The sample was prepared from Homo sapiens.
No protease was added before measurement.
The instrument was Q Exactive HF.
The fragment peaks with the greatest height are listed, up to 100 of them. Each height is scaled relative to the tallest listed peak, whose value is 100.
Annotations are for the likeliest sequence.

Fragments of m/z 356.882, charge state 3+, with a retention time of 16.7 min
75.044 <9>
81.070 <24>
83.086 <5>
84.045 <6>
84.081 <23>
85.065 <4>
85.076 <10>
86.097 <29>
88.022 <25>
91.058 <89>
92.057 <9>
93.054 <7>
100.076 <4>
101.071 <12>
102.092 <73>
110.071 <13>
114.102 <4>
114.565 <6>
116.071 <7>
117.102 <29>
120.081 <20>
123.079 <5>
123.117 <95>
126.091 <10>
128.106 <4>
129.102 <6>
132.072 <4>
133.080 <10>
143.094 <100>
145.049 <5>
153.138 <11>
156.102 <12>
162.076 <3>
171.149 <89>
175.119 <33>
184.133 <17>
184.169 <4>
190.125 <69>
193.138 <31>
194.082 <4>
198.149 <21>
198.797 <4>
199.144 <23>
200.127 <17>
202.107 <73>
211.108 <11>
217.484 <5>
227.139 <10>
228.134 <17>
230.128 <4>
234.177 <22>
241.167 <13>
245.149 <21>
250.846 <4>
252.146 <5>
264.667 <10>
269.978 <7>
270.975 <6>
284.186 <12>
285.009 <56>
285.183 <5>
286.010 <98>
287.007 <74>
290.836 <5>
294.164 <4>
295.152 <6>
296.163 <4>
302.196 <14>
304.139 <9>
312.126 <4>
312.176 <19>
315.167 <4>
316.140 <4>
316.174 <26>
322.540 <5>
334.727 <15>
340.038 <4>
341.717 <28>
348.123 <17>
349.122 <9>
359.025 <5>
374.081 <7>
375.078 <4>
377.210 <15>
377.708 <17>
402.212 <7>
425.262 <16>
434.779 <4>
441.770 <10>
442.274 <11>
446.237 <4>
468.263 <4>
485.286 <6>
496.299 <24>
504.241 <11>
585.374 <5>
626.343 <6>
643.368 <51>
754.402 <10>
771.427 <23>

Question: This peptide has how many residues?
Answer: 9 residues.

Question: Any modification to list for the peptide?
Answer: Modifications to report: none.

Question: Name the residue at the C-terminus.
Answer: It is arginine (R).

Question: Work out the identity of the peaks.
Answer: 171.149: a2; 643.368: y5; 175.119: y1; 86.097: imm L/I; 496.299: y4; 771.427: y6; 199.144: b2; 120.081: imm F; 312.176: y2; 377.708: y6-17^2+; 425.262: y3; 110.071: imm H; 101.071: imm Q; 754.402: y6-17; 84.045: imm Q-17; 295.152: y2-17; 485.286: y8^2+; 290.836: y7^3+; 294.164: y2-18; 446.237: internal-VQFA

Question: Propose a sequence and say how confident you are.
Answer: {"VVVQFAIHR": 0.99}